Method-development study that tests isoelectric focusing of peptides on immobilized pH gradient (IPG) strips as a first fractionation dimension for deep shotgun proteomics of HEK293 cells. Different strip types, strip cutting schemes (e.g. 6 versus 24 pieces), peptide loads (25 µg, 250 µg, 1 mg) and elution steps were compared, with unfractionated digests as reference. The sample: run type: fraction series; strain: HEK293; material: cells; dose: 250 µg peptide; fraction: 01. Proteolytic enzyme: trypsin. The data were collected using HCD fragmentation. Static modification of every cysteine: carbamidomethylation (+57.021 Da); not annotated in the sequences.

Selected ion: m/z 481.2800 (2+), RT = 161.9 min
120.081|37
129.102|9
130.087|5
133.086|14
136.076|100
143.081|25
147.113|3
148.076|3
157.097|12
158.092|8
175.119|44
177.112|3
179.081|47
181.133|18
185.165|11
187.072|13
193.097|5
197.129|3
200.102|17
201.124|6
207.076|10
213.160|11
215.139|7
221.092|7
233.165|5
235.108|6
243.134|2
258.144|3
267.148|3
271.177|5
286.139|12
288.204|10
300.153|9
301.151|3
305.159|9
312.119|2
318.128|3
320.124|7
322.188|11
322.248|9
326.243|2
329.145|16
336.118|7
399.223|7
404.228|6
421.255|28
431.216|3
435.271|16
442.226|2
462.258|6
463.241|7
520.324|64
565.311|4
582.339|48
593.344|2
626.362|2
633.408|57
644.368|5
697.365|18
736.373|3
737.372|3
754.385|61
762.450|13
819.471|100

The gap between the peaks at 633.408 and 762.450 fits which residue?
The distance between the peaks is 129.042, which fits the residue mass of glutamate (E), 129.043.

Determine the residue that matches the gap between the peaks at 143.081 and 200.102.
The peaks are 57.021 apart, matching glycine (G) with residue mass 57.021.

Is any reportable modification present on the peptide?
Yes. The peptide carries the following: carbamylation on the N-terminus.

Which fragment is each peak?
175.119: y1, 322.188: y2, 421.255: y3, 520.324: y4, 633.408: y5, 762.450: y6, 819.471: y7, 143.081: b1, 200.102: b2, 329.145: b3, 442.226: b4, 158.092: y1-NH3, 305.159: y2-NH3, 404.228: y3-NH3, 301.151: a3, 185.165: int IV-CO, 187.072: int GE, 213.160: int IV, 215.139: int EI-CO, 243.134: int EI, 300.153: int GEI, 399.223: int GEIV, 120.081: imm F

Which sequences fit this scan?
* (+43.01)-VGEIVVFR: 90%

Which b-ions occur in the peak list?
b1, b2, b3 and b4.

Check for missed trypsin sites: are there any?
None.

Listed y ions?
y1, y2, y3, y4, y5, y6 and y7.

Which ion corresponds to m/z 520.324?
The peak at m/z 520.324 is the ion y4, which here means the last 4 residues (VVFR), charge 1+.